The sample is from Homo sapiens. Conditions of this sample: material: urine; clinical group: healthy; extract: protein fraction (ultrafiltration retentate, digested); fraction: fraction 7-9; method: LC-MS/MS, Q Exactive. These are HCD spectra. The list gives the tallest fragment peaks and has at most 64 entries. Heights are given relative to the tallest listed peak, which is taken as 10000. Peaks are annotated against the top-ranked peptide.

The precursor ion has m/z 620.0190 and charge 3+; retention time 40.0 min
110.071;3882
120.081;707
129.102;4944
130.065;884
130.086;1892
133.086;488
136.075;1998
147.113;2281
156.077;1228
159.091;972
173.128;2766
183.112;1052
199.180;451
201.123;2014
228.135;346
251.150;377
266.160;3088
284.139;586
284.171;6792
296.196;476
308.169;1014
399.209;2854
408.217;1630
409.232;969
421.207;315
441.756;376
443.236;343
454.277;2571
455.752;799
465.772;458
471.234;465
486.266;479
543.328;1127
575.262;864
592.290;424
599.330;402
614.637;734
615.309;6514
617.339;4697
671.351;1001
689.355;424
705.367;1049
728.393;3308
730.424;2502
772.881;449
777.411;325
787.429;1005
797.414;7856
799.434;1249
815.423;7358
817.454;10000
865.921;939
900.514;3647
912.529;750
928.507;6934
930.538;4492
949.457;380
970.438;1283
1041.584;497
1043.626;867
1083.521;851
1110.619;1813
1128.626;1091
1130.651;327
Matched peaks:
147.113  y1 +K
284.171  y2 +H
454.277  y4 +GI
617.339  y5 +Y
730.424  y6 +L
817.454  y7 +S
409.232  y7²⁺
930.538  y8 +L
465.772  y8²⁺
1043.626  y9 +L
1130.651  y10 +S
486.266  b4
615.309  b5 +E
728.393  b6 +L
815.423  b7 +S
408.217  b7²⁺
928.507  b8 +L
1041.584  b9 +L
1128.626  b10 +S
129.102  y1-H2O
130.086  y1-NH3
266.160  y2-H2O
912.529  y8-H2O
797.414  b7-H2O
399.209  b7-H2O²⁺
455.752  b8-H2O²⁺
1110.619  b10-H2O
787.429  a7
900.514  a8
173.128  LS-CO internal
183.112  LS-H2O internal
201.123  LS internal
251.150  IH internal
308.169  GIH internal
421.207  SLYG internal
471.234  YGIH internal
110.071  immonium H
136.075  immonium Y
Interpretation: RELSELSLLSLYGIHK (very high, 99%)
Modified residues: none | Formula: C84H140N22O25 | Precursor mass error: -0.4 ppm | Share of listed intensity explained: 85% | From protein: Prostatic acid phosphatase (ACP3, P15309) | Residues: 236-251 | Species: Homo sapiens | Neutral mass: 1857.035 Da